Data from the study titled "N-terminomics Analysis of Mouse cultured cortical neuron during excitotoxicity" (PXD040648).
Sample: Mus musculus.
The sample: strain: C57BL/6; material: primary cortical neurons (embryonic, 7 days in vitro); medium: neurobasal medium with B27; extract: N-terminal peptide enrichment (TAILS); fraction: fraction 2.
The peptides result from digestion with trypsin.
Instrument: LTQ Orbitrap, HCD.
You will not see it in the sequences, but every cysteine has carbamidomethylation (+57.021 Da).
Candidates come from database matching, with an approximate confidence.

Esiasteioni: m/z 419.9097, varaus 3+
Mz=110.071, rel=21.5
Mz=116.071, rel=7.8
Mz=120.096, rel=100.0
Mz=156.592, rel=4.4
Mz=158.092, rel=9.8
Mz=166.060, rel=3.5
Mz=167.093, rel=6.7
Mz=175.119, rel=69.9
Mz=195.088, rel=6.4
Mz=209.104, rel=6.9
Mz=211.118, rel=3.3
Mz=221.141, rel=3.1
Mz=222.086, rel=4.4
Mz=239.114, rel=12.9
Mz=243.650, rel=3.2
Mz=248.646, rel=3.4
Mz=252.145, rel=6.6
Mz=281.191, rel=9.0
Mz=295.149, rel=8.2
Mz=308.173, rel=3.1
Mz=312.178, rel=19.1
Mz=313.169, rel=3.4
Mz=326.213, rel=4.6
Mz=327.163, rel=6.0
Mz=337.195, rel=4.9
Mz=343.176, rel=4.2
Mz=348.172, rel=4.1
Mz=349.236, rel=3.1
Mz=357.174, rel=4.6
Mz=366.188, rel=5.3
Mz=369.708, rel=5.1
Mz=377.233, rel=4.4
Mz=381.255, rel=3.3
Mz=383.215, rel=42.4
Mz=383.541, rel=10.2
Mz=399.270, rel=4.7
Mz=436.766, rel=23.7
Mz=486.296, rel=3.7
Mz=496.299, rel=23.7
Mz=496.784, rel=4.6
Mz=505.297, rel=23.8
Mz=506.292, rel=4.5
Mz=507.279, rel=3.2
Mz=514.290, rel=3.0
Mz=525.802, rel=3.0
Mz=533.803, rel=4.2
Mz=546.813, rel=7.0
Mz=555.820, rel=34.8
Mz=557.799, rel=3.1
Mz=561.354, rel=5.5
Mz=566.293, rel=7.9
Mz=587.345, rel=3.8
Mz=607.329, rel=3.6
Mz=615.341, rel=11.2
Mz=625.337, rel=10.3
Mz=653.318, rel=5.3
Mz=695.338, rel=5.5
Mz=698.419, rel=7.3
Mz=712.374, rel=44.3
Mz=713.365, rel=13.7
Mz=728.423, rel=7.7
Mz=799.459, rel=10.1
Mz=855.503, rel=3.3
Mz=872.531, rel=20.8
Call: (+32.06)-DTHK(+32.06)SEIAHR (fairly confident, 90%)
Chemical formula: C53H80[2H]8N18O17
Precursor mass error: -0.3 ppm
Bond coverage: 9 of 9
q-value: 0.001
Protein's organism: Bos taurus
Precursor neutral mass: 1256.707 Da
Residues whose order the peaks leave open: none
Labelled peaks: 110.07 is imm. H, 120.10 is a1, 156.59 is y2²⁺, 158.09 is y1-NH3, 175.12 is y1, 209.10 is int AH, 211.12 is int TH-CO, 221.14 is a2, 239.11 is int TH, 295.15 is y2-NH3, 312.18 is y2, 366.19 is y3-NH3, 377.23 is int K(+32.06)SE, 383.22 is y3, 436.77 is y7²⁺, 486.30 is int THK(+32.06)S, 496.30 is y4, 496.78 is y8-NH3²⁺, 505.30 is y8²⁺, 514.29 is int HK(+32.06)SE, 546.81 is y9-H2O²⁺, 555.82 is y9²⁺, 607.33 is y5-H2O, 625.34 is y5, 712.37 is y6, 855.50 is y7-NH3, 872.53 is y7